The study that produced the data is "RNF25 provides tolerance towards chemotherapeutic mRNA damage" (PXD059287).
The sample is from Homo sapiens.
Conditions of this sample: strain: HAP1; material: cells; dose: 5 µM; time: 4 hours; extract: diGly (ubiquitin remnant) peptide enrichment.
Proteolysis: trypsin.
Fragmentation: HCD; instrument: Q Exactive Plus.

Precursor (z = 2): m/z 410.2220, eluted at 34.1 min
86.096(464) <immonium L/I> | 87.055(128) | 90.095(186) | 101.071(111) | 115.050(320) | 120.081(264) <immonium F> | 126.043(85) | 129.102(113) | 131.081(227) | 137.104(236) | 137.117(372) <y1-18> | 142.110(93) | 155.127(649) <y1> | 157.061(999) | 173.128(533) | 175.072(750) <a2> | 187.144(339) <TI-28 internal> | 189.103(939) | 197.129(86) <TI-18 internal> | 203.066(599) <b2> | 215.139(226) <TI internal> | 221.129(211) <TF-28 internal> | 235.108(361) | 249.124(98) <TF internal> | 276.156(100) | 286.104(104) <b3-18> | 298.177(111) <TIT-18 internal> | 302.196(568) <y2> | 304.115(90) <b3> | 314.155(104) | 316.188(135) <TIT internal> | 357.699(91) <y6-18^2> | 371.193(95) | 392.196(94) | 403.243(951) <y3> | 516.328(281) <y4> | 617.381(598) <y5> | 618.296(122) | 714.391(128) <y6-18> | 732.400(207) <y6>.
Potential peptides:
#1 SDTITFK[Label:13C(6)15N(2)] - very strong
Calculated monoisotopic mass: 818.4265 Da
Error: +3.6 ppm
Cleavages seen: 6 of 6
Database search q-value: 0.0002
Taxon: Homo sapiens
Order taken from the database: none